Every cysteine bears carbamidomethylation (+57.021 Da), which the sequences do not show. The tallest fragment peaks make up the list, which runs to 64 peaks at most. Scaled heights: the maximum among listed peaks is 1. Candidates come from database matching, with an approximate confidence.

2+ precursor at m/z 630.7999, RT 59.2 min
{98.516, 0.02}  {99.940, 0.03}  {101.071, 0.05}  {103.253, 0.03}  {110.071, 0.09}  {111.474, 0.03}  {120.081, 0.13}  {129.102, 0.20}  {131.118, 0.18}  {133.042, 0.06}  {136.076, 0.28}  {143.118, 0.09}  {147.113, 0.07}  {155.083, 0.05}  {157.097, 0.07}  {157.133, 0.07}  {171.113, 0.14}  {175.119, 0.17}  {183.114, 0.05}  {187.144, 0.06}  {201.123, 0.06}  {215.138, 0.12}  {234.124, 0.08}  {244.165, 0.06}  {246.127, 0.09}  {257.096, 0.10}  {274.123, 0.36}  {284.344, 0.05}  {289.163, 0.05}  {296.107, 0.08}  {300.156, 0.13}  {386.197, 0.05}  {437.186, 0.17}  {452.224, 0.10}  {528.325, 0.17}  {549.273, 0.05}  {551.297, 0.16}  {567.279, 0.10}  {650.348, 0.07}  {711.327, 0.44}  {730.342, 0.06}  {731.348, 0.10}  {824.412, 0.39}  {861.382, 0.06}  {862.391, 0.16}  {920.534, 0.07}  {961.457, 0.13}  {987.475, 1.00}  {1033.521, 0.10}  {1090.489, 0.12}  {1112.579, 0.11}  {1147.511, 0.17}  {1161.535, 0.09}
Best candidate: LCYLCVYNR (0.99)
Formula: C55H85N15O15S2
Cleavages seen: 8 of 8
Protein: SAG-related sequence SRS44 (SRS44, S8EZL1)
Protein's organism: Toxoplasma gondii
Precursor neutral mass: 1259.585 Da
Annotated peaks:
133.042 → C(cam) immonium
136.076 → Y immonium
175.119 → y1
246.127 → a2
274.123 → b2
289.163 → y2
437.186 → b3
452.224 → y3
551.297 → y4
711.327 → y5
824.412 → y6
987.475 → y7
1147.511 → y8

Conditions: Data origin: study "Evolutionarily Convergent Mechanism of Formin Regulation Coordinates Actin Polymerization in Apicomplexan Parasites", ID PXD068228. This one is from Toxoplasma gondii ME49. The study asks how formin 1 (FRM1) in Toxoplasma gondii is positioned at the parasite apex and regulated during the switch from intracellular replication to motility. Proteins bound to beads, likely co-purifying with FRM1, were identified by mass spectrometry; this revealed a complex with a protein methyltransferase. Sample details: strain: ME49; extract: in-gel tryptic digest. Digested with trypsin. The mass spectrometer used for acquisition was Orbitrap Eclipse.